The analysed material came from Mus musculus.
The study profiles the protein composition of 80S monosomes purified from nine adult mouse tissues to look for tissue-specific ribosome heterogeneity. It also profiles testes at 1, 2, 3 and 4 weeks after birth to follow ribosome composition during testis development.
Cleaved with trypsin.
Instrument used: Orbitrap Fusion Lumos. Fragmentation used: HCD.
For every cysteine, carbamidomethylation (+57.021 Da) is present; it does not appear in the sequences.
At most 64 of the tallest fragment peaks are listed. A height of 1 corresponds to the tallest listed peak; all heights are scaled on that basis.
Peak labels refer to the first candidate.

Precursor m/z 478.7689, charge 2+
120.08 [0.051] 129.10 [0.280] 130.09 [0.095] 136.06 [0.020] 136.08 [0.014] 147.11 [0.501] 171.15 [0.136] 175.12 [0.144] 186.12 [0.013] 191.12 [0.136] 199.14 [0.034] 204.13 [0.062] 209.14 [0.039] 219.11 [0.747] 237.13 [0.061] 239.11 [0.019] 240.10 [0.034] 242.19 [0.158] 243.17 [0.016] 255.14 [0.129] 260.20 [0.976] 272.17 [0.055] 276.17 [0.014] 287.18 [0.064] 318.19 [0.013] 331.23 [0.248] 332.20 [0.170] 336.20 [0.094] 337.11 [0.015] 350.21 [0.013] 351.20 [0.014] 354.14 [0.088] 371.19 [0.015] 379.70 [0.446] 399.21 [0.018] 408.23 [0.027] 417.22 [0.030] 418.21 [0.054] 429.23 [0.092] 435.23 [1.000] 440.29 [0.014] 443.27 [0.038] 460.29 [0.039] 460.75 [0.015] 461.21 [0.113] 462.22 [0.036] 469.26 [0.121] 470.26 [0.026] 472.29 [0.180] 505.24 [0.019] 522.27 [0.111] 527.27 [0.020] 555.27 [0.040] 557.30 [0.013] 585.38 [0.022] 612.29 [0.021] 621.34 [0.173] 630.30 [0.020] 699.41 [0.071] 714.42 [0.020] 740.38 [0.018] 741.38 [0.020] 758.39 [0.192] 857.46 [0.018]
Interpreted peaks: F immonium (120.08) | y1-H2O (129.10) | y1-NH3 (130.09) | y1 (147.11) | a2 (171.15) | y2-H2O (186.12) | b2 (199.14) | y2 (204.13) | b3-H2O (318.19) | b3 (336.20) | y3 (351.20) | y7++ (379.70) | y4 (408.23) | internal VNGF (418.21) | y8++ (429.23) | precursor-NH3++ (470.26) | y5-NH3 (505.24) | y5 (522.27) | y6 (621.34) | y7 (758.39) | y8 (857.46)
Shortlist:
* VVHVNGFGK: 99%
Theoretical neutral mass: 955.5240 Da
Precursor mass error: -0.7 ppm
Share of listed intensity explained: 33%
Backbone bonds with an ion: 8 of 8
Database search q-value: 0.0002
From protein: Dihydrolipoyl dehydrogenase, mitochondrial (Dld, O08749)
Species: Mus musculus
Observed mass: 955.523 Da
Residues whose order the peaks leave open: none